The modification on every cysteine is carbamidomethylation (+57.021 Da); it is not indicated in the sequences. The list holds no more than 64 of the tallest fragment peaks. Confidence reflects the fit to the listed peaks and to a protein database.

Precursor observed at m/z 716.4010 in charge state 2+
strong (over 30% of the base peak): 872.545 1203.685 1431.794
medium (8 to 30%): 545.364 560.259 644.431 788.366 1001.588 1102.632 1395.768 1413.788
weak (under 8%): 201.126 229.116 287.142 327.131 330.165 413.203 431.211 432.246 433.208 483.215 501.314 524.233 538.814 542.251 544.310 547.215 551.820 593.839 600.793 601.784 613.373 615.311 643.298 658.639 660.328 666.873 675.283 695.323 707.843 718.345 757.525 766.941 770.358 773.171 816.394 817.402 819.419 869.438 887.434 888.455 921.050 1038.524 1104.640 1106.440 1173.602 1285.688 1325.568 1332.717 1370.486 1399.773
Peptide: VETTEDLVAK[+86.0368]LK, 0.85; or anything else, 0.15
PTMs: hydroxyisobutyrylation on K10
Monoisotopic mass: 1430.7868 Da
Precursor mass error: +0.4 ppm
Bond coverage: 9 of 11
Measured neutral mass: 1430.787 Da
Order not fixed by the main ion series: A9-L11
Fragment matches:
201.126 a2
229.116 b2
330.165 b3
413.203 b4-H2O
431.211 b4
542.251 b5-H2O
545.364 y4
551.820 y9^2
560.259 b5
593.839 y10-NH3^2
644.431 y5
666.873 y11^2
675.283 b6
757.525 y6
770.358 b7-H2O
788.366 b7
872.545 y7
887.434 b8
1001.588 y8
1102.632 y9
1203.685 y10
1285.688 b11
1332.717 y11
1431.794 precursor

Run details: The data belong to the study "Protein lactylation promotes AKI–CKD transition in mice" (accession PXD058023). Taxon: Mus musculus. Recorded for this sample: material: kidney. Digestion was done with trypsin. The instrument in this experiment was timsTOF Pro. Fragment m/z values are singly charged equivalents where a charge could be assigned, and as recorded otherwise.